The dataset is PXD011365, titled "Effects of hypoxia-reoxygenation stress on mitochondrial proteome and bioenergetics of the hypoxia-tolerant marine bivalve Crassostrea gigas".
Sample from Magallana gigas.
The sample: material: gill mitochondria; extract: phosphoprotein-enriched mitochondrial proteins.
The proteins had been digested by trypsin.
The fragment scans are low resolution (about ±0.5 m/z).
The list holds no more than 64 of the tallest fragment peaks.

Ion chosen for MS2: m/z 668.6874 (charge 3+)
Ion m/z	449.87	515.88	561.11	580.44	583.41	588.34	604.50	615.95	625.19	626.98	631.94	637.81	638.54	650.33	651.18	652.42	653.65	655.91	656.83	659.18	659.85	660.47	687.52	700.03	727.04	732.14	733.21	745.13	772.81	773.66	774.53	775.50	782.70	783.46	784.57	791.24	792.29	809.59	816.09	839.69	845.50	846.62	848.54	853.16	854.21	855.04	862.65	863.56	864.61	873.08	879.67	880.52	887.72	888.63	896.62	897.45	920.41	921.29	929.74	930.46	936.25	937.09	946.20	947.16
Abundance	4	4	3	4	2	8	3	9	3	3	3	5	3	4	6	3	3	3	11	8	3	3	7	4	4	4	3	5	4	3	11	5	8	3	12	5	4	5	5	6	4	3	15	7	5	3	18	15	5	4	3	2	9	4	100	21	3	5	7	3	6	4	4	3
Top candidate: IVSSEDVGKDEASVQSLLK (confident)
Formula: C85H146N22O33 | Calculated mass: 2003.0423 Da | Precursor mass error: -0.9 ppm | Matched intensity: 34% | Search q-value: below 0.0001 | Neutral mass: 2003.040 Da | Order not fixed by the main ion series: I1-V2, S3-E11, Q15-K19
Fragment matches: {"y5": 588.34, "b12^2+": 615.95, "b13^2+": 659.18, "y7": 774.53, "y7 isotope": 775.50, "y8": 845.50, "y17-H2O^2+": 887.72, "y17^2+": 896.62}